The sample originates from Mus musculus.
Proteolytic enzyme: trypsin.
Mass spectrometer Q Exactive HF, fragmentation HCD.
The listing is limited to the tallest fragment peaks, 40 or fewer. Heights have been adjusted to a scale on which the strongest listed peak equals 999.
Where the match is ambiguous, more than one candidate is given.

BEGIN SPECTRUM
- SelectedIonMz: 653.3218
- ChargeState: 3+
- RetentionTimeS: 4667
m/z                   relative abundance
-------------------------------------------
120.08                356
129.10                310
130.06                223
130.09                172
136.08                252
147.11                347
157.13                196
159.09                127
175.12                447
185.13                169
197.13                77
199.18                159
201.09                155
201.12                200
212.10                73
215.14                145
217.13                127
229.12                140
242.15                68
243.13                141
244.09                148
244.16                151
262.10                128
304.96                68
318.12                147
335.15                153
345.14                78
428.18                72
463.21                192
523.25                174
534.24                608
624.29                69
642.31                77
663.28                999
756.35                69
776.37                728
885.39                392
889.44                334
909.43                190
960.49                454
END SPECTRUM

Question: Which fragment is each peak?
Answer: y1 +R at 175.12 | y2 +C(cam) at 335.15 | y3 +Q at 463.21 | y4 +A at 534.24 | y5 +E at 663.28 | y6 +L at 776.37 | y7 +L at 889.44 | y8 +A at 960.49 | b2 +NP at 212.10 | b4 +ES at 428.18 | b7 +ITN at 756.35 | b8 +E at 885.39 | y2-NH3 at 318.12 | b5-H2O at 523.25 | b6-H2O at 624.29 | int. IA-CO at 157.13 | int. IA at 185.13 | int. IT-H2O at 197.13 | int. EA at 201.09 | int. SI at 201.12 | int. IT at 215.14 | int. EI at 243.13 | int. NE at 244.09 | int. TNE at 345.14

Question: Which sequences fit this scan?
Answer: NPESITNEIALLEAQC(cam)R
Estimated confidence: 99%